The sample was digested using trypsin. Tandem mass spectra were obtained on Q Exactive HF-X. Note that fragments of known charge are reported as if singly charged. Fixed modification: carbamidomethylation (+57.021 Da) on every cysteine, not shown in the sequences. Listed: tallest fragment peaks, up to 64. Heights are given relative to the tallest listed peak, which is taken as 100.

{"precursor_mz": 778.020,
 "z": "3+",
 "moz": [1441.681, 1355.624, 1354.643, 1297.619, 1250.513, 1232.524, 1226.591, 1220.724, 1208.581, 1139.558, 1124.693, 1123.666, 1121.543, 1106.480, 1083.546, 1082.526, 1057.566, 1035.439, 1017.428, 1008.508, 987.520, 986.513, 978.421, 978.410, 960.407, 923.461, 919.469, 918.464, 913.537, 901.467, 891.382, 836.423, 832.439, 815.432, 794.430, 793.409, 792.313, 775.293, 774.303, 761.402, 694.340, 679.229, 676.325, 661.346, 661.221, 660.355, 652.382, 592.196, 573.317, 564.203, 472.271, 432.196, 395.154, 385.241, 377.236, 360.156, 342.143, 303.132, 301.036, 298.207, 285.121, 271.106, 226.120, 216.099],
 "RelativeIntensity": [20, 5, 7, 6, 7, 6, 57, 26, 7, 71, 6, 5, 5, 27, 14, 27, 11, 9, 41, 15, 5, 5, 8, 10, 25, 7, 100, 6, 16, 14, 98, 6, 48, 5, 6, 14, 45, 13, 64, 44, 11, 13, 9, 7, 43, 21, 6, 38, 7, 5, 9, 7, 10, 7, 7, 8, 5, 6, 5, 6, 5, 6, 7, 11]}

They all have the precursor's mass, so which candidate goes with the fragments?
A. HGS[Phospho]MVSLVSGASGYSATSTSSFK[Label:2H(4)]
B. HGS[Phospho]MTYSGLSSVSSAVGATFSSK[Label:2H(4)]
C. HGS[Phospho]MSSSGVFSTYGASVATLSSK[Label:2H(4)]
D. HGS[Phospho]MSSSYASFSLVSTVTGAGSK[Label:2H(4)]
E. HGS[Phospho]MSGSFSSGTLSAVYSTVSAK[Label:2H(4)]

A

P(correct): 99%
Fragment ions: 216.099: internal-SGA | 298.207: y2 | 303.132: internal-SGAS | 385.241: y3 | 395.154: b4-H3PO4 | 472.271: y4 | 564.203: a5 | 573.317: y5 | 592.196: b5 | 660.355: y6 | 661.221: b6-H2O | 679.229: b6 | 694.340: b7-H3PO4 | 761.402: y7 | 774.303: b7-H2O | 792.313: b7 | 793.409: b8-H3PO4 | 832.439: y8 | 891.382: b8 | 901.467: y9-H2O | 919.469: y9 | 960.407: b9-H2O | 978.410: b9 | 1008.508: b11-H3PO4 | 1017.428: b10-H2O | 1035.439: b10 | 1082.526: y10 | 1106.480: b11 | 1121.543: y11-H2O | 1139.558: y11 | 1208.581: y12-H2O | 1226.591: y12 | 1232.524: b13-H2O | 1250.513: b13 | 1297.619: y13 | 1354.643: y14 | 1441.681: y15